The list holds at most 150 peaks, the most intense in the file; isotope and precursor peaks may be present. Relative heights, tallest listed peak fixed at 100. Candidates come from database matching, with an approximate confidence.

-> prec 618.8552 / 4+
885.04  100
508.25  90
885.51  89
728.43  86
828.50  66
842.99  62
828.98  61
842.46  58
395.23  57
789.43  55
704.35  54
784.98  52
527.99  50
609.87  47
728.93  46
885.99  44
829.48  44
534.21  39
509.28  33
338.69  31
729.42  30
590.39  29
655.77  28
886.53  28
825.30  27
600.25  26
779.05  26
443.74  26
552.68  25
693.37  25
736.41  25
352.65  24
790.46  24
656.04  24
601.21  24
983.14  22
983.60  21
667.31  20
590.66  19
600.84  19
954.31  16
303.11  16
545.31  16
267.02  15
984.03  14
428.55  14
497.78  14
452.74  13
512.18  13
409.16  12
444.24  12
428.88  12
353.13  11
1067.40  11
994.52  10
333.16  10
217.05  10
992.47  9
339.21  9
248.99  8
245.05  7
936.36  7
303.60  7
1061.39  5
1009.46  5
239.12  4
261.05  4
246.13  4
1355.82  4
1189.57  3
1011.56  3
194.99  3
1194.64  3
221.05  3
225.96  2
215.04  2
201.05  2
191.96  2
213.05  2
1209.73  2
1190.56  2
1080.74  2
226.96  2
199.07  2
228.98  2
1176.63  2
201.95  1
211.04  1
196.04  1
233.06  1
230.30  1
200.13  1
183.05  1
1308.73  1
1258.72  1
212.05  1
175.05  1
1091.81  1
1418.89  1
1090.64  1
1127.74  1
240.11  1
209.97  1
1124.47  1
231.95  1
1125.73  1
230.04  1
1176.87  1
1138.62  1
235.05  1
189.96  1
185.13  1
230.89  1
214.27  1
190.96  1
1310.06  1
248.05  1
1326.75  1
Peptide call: HELQPVLSLGDRPLKPFTPTVK
Certainty: 0.99
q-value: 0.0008 | Order not shown by the fragments: H1-E2, L3-Q4, G10-D11, R12-K15, P16-F17, P19-K22
Peak annotations: [(239.12, "a2"), (248.99, "b2-H2O"), (267.02, "b2"), (303.11, "b5++"), (352.65, "b6++"), (395.23, "y7++"), (409.16, "b7++"), (428.88, "y11+++"), (444.24, "y4"), (452.74, "b8++"), (508.25, "b4"), (509.28, "b4 iso1"), (545.31, "y5"), (552.68, "y15+++"), (590.39, "y16+++"), (655.77, "y18+++"), (704.35, "b6"), (728.43, "y13++"), (736.41, "y20+++"), (784.98, "y14++"), (789.43, "y7"), (790.46, "y7 iso1"), (828.50, "y15++"), (842.46, "b15++"), (885.04, "y16++"), (983.14, "y18++"), (1189.57, "b11"), (1190.56, "b11 iso1")]

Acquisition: Peptides were generated by digestion with trypsin. Which instrument? LTQ Orbitrap Elite. Fragment m/z values are accurate only to about 0.5.